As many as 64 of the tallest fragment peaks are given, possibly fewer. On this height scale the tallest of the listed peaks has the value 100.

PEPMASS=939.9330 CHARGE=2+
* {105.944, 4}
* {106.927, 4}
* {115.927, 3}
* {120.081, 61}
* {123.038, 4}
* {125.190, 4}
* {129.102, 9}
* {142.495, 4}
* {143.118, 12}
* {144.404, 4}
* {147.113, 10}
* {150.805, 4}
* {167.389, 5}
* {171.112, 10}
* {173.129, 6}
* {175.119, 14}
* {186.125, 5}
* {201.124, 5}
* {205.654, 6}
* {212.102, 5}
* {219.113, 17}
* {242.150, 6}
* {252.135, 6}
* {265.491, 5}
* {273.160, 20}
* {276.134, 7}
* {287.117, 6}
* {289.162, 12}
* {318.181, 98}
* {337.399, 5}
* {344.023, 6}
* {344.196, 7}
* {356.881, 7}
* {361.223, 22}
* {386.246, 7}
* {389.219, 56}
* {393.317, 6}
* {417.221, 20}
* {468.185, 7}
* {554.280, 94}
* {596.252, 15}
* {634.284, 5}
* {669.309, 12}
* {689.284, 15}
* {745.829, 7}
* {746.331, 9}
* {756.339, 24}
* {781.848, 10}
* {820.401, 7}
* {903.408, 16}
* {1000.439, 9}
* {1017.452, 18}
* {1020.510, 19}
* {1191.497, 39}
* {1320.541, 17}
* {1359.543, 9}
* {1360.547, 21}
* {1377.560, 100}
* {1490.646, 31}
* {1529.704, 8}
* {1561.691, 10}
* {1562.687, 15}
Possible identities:
- GLFAIGEC(pam)NFSDHGANR (prob. 90%)
Molecular formula: C80H119N25O26S; Theoretical neutral mass: 1877.8479 Da; Precursor error: +1.9 ppm; Bond coverage: 14 of 16; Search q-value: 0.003; Source protein: succinate dehydrogenase (sdhA, A0A0S3UKA6); Neutral mass: 1877.851 Da
Fragment matches:
imm(F)	120.081
a2+	143.118
b2+	171.112
y1+	175.119
int. FA	219.113
int. AIG	242.150
y2+	289.162
b3+	318.181
a4+	361.223
b4+	389.219
y4+	417.221
y5+	554.280
y10++	596.252
y6+	669.309
y12++	689.284
y13++	745.829
y13++ iso1	746.331
y7+	756.339
y8+	903.408
y9+	1017.452
y10+	1191.497
y11+	1320.541
y12-H2O+	1359.543
y12-NH3+	1360.547
y12+	1377.560
y13+	1490.646
y14+	1561.691
y14+ iso1	1562.687

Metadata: Biological source: Prevotella intermedia ATCC 25611 = DSM 20706. The study characterises C-terminal glycosylation and signal cleavage of type IX secretion system cargo proteins in Prevotella intermedia, which carry short or long C-terminal signal domains. Membrane and outer membrane vesicle fractions were partially deglycosylated, separated by SDS-PAGE into gel segments and analysed by LC-MS/MS; culture fluid proteins below 10 kDa were analysed to locate cleavage sites. The sample: strain: ATCC 25611; medium: brain-heart infusion and tryptic soy broth with hemin, vitamin K and cysteine; time: 24 h growth. Proteins were proteolysed with trypsin. Mass spectrometer: Orbitrap Fusion Lumos.